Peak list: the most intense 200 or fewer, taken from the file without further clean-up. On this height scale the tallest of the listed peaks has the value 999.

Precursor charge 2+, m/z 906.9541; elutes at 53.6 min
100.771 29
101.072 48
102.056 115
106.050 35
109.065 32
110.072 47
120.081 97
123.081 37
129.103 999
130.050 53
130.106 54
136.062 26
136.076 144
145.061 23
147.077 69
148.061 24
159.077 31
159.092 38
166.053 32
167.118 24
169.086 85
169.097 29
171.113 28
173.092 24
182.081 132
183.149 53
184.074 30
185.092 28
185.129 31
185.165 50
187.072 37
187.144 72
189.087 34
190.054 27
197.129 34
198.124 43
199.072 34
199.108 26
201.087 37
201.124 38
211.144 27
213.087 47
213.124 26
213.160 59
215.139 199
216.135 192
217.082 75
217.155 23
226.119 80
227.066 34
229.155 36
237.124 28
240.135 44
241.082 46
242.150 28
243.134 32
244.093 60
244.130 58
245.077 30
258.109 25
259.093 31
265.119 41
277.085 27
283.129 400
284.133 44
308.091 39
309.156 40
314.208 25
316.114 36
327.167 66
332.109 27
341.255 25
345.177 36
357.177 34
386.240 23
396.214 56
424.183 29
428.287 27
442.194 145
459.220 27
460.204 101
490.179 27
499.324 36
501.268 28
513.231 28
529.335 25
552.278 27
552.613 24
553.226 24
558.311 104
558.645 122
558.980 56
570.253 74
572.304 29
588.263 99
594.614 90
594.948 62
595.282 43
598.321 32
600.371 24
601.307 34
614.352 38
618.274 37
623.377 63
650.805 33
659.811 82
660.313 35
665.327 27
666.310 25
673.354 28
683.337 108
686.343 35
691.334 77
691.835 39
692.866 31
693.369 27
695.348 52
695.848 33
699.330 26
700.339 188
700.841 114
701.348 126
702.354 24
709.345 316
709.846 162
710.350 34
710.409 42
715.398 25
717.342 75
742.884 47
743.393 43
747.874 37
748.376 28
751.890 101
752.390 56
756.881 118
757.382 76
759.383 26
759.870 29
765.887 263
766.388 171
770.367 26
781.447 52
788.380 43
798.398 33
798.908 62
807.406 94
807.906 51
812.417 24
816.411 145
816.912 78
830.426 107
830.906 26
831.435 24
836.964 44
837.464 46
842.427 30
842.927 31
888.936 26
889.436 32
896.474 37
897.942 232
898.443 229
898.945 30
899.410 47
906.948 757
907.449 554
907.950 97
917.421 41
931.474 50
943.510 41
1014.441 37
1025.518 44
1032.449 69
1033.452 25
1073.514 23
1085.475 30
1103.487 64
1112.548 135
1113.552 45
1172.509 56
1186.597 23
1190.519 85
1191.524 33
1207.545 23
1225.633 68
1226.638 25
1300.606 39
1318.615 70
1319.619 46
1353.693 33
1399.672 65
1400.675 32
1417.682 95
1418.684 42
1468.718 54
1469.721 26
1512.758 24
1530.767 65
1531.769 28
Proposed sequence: ESKDQLSEDASKVITY, very high
Modifications: none; Mass error: +8.1 ppm; Backbone bonds with an ion: 15 of 15; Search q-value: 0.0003; Protein: Secretogranin-2 (Scg2, Q03517); Residues: 300-315; Observed mass: 1811.894 Da; Residues the ladder does not order: none
Labelled peaks:
101.072 imm Q
102.056 a(1)
136.076 imm Y
159.077 int AS
182.081 y(1)
185.165 int VI-CO
187.072 int DA
187.144 int IT-CO
189.087 a(2)
197.129 int IT-H2O
198.124 int SK-H2O
199.072 b(2)-H2O
201.124 int LS
213.160 int VI
215.139 int IT
216.135 int SK
217.082 b(2)
227.066 int ED-H2O
242.150 int QL
244.093 int DQ
244.130 int KD
245.077 int ED
265.119 y(2)-H2O
283.129 y(2)
284.133 y(2) isotope
314.208 int VIT
316.114 int EDA
327.167 b(3)-H2O
332.109 int SED
341.255 int KVI
345.177 b(3)
357.177 int DQL
386.240 int ASKV
396.214 y(3)
428.287 int SKVI
442.194 b(4)-H2O
459.220 b(8) 2+
460.204 b(4)
570.253 b(5)-H2O
588.263 b(5)
623.377 y(5)
650.805 b(12)-H2O 2+
659.811 b(12) 2+
660.313 b(12) 2+ isotope
683.337 b(6)-H2O
700.339 b(13)-H2O 2+
700.841 b(13)-H2O 2+ isotope
701.348 b(13)-H2O 2+ 2nd isotope
709.345 b(13) 2+
709.846 b(13) 2+ isotope
710.350 b(13) 2+ 2nd isotope
710.409 y(6)
756.881 b(14)-H2O 2+
757.382 b(14)-H2O 2+ isotope
765.887 b(14) 2+
766.388 b(14) 2+ isotope
770.367 b(7)-H2O
781.447 y(7)
788.380 b(7)
798.908 y(14) 2+
807.406 b(15)-H2O 2+
807.906 b(15)-H2O 2+ isotope
816.411 b(15) 2+
816.912 b(15) 2+ isotope
842.427 y(15) 2+
842.927 y(15) 2+ isotope
896.474 y(8)
897.942 precursor-H2O 2+
898.443 precursor-H2O 2+ isotope
898.945 precursor-H2O 2+ 2nd isotope
899.410 b(8)-H2O
906.948 precursor 2+
907.449 precursor 2+ isotope
907.950 precursor 2+ 2nd isotope
917.421 b(8)
1014.441 b(9)-H2O
1025.518 y(9)
1032.449 b(9)
1033.452 b(9) isotope
1085.475 b(10)-H2O
1103.487 b(10)
1112.548 y(10)
1113.552 y(10) isotope
1172.509 b(11)-H2O
1190.519 b(11)
1191.524 b(11) isotope
1225.633 y(11)
1226.638 y(11) isotope
1300.606 b(12)-H2O
1318.615 b(12)
1319.619 b(12) isotope
1353.693 y(12)
1399.672 b(13)-H2O
1400.675 b(13)-H2O isotope
1417.682 b(13)
1418.684 b(13) isotope
1468.718 y(13)
1469.721 y(13) isotope
1512.758 b(14)-H2O
1530.767 b(14)
1531.769 b(14) isotope

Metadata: The sample was sourced from Mus musculus. The experiment did not involve protease digestion of the sample. Fragmented using HCD.